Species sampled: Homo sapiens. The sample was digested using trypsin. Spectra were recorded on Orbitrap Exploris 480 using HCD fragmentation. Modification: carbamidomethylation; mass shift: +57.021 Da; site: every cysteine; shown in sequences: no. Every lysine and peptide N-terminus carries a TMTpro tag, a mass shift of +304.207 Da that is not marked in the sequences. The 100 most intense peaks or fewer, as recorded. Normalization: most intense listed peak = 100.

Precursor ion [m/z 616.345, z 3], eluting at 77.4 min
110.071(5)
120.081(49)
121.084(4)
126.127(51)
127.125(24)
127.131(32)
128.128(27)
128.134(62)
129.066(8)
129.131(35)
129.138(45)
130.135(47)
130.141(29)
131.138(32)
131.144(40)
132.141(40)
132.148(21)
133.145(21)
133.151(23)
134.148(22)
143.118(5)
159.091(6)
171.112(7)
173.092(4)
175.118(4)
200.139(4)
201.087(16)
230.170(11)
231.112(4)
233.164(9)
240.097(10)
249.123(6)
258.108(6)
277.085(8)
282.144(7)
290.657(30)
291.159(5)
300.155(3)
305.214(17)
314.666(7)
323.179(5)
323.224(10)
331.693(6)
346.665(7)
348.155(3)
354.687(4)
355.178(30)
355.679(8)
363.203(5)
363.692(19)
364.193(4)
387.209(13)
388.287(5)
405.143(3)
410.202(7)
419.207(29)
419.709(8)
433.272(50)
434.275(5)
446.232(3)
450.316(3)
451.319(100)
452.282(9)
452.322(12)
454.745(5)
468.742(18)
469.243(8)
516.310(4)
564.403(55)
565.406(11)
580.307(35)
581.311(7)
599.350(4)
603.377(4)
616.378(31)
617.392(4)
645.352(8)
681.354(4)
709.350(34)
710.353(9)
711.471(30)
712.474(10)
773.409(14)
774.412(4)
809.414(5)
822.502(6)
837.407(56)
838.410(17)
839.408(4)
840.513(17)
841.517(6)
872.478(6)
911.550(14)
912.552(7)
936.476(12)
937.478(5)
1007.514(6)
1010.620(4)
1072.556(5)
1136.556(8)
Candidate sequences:
- QM[Oxidation]EQVAQ[Deamidated]FLK	99%
Explained intensity: 78%; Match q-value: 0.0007; Protein: Transgelin (TAGLN, Q01995); Protein's organism: Homo sapiens; Neutral mass: 1846.013 Da; Residues whose order the peaks leave open: none
Marked peaks:
immonium F: 120.081
immonium F M+1: 121.084
reporter ion: 126.127
reporter ion: 127.125
reporter ion: 127.131
reporter ion: 128.128
reporter ion: 128.134
reporter ion: 129.131
reporter ion: 129.138
reporter ion: 130.135
reporter ion: 130.141
reporter ion: 131.138
reporter ion: 131.144
reporter ion: 132.141
reporter ion: 132.148
reporter ion: 133.145
reporter ion: 133.151
reporter ion: 134.148
int(VA-CO): 143.118
int(VA): 171.112
int(AQ[Deamidated]-CO): 173.092
int(AQ[Deamidated]): 201.087
int(EQ-H2O): 240.097
int(EQ): 258.108
int(M[Oxidation]E): 277.085
int(VAQ[Deamidated]): 300.155
cleaved tag: 305.214
int(AQ[Deamidated]F): 348.155
int(M[Oxidation]EQ): 405.143
b1: 433.272
b1 M+1: 434.275
y1: 451.319
y1 M+1: 452.322
b2-CH4SO: 516.310
y2: 564.403
y2 M+1: 565.406
b2: 580.307
b2 M+1: 581.311
b3-CH4SO: 645.352
a3: 681.354
b3: 709.350
b3 M+1: 710.353
y3: 711.471
y3 M+1: 712.474
b4-CH4SO: 773.409
b4-CH4SO M+1: 774.412
a4: 809.414
y4-H2O: 822.502
b4: 837.407
b4 M+1: 838.410
b4 M+2: 839.408
y4: 840.513
y4 M+1: 841.517
b5-CH4SO: 872.478
y5: 911.550
y5 M+1: 912.552
b5: 936.476
b5 M+1: 937.478
b6: 1007.514
y6: 1010.620
b7-CH4SO: 1072.556
b7: 1136.556